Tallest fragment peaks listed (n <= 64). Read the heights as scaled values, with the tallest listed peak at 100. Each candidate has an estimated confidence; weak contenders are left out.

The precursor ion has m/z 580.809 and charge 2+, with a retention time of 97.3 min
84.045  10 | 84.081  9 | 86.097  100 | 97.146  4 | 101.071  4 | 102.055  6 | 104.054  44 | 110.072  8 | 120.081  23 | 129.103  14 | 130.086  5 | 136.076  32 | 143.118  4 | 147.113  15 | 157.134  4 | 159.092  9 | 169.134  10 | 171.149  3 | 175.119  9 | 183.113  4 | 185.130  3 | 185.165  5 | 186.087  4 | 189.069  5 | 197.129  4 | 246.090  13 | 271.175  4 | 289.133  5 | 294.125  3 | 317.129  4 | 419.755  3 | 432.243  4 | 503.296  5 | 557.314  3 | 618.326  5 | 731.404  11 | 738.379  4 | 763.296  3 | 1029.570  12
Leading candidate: MGGALLDGWLK
Match confidence: firm, 99%
PTMs: none; Chemical formula: C53H85N13O14S; Calculated monoisotopic mass: 1159.6060 Da; Backbone bonds with an ion: 8 of 10; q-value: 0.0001; Protein match: Pyrroline-5-carboxylate reductase (proC, A1B446); Location: 19-29; Neutral mass: 1159.603 Da
Annotation:
* 84.081 = K-NH3 immonium
* 86.097 = L/I immonium
* 104.054 = M immonium
* 129.103 = y1-H2O
* 130.086 = y1-NH3
* 147.113 = y1
* 157.134 = internal AL-CO
* 159.092 = W immonium
* 185.130 = internal AL
* 186.087 = internal GGA
* 189.069 = b2
* 246.090 = b3
* 289.133 = a4
* 317.129 = b4
* 503.296 = y4
* 618.326 = y5
* 731.404 = y6
* 1029.570 = y10

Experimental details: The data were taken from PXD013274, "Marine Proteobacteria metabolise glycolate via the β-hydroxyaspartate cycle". Material from Paracoccus denitrificans PD1222 was analysed. Conditions of this sample: strain: PD1222; material: cells; time: mid-exponential phase; extract: SDS lysate, tryptic peptides (SP3). The proteins underwent trypsin digestion. Data were collected on Q Exactive.